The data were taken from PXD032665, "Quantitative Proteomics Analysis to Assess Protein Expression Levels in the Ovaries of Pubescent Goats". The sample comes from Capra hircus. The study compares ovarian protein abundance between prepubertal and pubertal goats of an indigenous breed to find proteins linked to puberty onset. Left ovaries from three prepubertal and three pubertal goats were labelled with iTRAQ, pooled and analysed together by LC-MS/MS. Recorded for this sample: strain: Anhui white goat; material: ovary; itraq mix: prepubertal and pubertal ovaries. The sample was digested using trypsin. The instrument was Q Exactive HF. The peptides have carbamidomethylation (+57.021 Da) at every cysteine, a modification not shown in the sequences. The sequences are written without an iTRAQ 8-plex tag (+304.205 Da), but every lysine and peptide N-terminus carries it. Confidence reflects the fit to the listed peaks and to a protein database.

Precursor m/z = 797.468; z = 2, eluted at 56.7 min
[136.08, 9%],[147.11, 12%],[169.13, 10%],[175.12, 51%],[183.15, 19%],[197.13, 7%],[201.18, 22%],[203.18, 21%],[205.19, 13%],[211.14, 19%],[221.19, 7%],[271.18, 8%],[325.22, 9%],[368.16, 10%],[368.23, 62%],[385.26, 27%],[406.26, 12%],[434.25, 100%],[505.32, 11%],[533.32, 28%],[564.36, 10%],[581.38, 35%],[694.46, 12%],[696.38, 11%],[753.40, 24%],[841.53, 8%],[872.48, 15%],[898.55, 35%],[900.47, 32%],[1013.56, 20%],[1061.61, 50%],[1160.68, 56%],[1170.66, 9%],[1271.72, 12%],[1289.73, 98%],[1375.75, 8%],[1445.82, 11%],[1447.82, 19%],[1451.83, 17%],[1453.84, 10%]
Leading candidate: EVYGFLPVPLR 0.99
Formula: C70[13C]7H120N17[15N]O18
Intensity explained: 71%
Order not fixed by the main ion series: P7-V8, P9-L10
Explained peaks: {"136.08": "immonium Y", "169.13": "internal PV-CO", "175.12": "y1+", "183.15": "internal LP-CO", "197.13": "internal PV", "211.14": "internal LP", "271.18": "y2-NH3+", "368.16": "internal YGF", "368.23": "y3-NH3+", "385.26": "y3+", "406.26": "a1+", "434.25": "b1+", "505.32": "a2+", "533.32": "b2+", "581.38": "y5+", "694.46": "y6+", "696.38": "b3+", "753.40": "b4+", "841.53": "y7+", "872.48": "a5+", "898.55": "y8+", "900.47": "b5+", "1013.56": "b6+", "1061.61": "y9+", "1160.68": "y10+"}